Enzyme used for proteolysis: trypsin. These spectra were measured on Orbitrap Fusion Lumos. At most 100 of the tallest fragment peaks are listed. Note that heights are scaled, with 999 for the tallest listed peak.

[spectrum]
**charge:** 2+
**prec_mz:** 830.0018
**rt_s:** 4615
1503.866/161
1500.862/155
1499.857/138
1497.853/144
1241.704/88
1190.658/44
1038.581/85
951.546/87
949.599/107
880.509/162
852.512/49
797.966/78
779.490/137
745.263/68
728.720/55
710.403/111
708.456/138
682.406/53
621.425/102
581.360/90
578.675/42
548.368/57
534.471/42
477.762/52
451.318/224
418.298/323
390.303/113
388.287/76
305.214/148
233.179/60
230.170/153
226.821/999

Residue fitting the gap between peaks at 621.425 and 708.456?
Here the gap is 87.031, a match for serine (S) with its residue mass of 87.032.

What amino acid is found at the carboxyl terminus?
The residue is lysine (K).

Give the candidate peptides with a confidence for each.
[TMTpro]-LYEGLASGLK[TMTpro] 99%

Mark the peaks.
418.30 [b1], 451.32 [y1], 880.51 [b5], 305.21 [cleaved tag], 708.46 [y4], 779.49 [y5], 390.30 [a1], 710.40 [b3], 949.60 [y7], 621.43 [y3], 581.36 [b2], 1241.70 [y9], 951.55 [b6], 1038.58 [b7], 682.41 [a3], 852.51 [a5]

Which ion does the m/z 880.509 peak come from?
That peak, m/z 880.509, is b5: the first 5 residues (LYEGL), charge 1+.

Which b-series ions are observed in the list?
b1, b2, b3, b5, b6 and b7.

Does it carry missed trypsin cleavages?
The peptide contains none.

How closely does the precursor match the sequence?
That is an error of -0.6 ppm, since the calculated m/z is 830.0023.